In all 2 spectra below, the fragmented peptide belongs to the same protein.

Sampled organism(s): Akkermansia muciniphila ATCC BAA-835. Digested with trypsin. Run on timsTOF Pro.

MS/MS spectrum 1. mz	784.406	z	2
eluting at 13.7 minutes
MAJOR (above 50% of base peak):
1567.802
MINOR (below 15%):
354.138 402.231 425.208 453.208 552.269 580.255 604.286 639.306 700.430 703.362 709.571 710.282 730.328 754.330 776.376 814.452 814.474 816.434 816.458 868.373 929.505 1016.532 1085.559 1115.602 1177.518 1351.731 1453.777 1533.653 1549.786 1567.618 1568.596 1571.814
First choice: DTHVVSN(deam)NPTLLTR
Estimated confidence: 0.99
Marked peaks: y6 (700.430), y7 (814.474), y8 (929.505), y9 (1016.532), y10 (1115.602), y12 (1351.731), b3 (354.138), b4 (453.208), b5 (552.269), b6 (639.306), b7 (754.330), b8 (868.373), parent (1567.802)

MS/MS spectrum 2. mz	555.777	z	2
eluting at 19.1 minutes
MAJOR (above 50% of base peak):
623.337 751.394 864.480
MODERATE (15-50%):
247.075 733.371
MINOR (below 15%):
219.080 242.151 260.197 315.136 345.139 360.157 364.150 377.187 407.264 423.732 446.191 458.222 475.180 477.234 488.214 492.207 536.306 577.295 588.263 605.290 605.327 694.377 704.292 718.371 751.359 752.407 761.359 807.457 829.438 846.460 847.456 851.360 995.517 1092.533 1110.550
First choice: N(deam)MLQSEFIK
Estimated confidence: 0.99
Marked peaks: y2 (260.197), y3 (407.264), y4 (536.306), y5 (623.337), y6 (751.394), y7 (864.480), y8 (995.517), b2 (247.075), b3 (360.157), b4 (488.214), b6 (704.292), b7 (851.360), y5-H2O (605.327), y7-H2O (846.460), y7-NH3 (847.456), y7-H2O(2+) (423.732), a2 (219.080), parent (1110.550), internal LQ (242.151), internal QSE (345.139), internal SEF (364.150), internal LQSE (458.222), internal SEFI (477.234), internal QSEF (492.207)

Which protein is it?
Transcriptional regulator, DeoR family (Amuc_0468, B2UNT6).

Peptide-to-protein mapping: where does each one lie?
DTHVVSNNPTLLTR (112-125), NMLQSEFIK (182-190).

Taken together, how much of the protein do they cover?
That is 23 of 249 residues, so 9%.